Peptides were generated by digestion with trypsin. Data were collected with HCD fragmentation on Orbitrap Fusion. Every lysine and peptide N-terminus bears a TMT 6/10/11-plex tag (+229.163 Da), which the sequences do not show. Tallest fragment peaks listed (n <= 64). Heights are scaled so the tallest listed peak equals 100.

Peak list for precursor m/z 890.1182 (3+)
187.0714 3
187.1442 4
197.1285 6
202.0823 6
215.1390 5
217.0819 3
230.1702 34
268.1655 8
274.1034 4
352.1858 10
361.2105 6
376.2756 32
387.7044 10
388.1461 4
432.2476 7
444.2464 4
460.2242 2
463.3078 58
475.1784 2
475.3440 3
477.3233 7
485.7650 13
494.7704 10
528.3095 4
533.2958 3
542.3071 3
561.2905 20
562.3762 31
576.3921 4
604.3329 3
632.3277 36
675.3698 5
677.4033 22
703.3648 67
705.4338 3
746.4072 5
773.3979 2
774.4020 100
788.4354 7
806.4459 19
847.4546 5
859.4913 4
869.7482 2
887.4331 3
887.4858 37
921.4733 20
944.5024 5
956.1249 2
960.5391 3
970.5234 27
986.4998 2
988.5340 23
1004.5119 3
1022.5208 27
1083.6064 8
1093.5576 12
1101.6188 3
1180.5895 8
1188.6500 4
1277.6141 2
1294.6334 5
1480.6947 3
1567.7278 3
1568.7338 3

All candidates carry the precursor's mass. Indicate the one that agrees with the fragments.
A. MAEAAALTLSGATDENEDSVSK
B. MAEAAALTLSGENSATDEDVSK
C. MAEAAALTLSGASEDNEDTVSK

MAEAAALTLSGENSATDEDVSK, labeled B.

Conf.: almost certain, 99%
Fragment assignments: 187.07 int. GE; 187.14 int. LT-CO; 197.13 int. LT-H2O; 202.08 int. NS; 215.14 int. LT; 217.08 int. TD; 230.17 intact tag; 274.10 int. SGE; 361.21 b1; 376.28 y1; 388.15 int. SGEN; 432.25 b2; 463.31 y2; 533.30 a3; 561.29 b3; 562.38 y3; 604.33 a4; 632.33 b4; 675.37 a5; 677.40 y4; 703.36 b5; 746.41 a6; 774.40 b6; 788.44 y5-H2O; 806.45 y5; 859.49 a7; 887.49 b7; 921.47 y6; 960.54 a8; 970.52 b8-H2O; 988.53 b8; 1004.51 y7-H2O; 1022.52 y7; 1083.61 b9-H2O; 1093.56 y8; 1101.62 b9; 1180.59 y9; 1188.65 b10; 1277.61 y10-NH3; 1294.63 y10; 1480.69 y12; 1567.73 y13; 1568.73 y13 isotope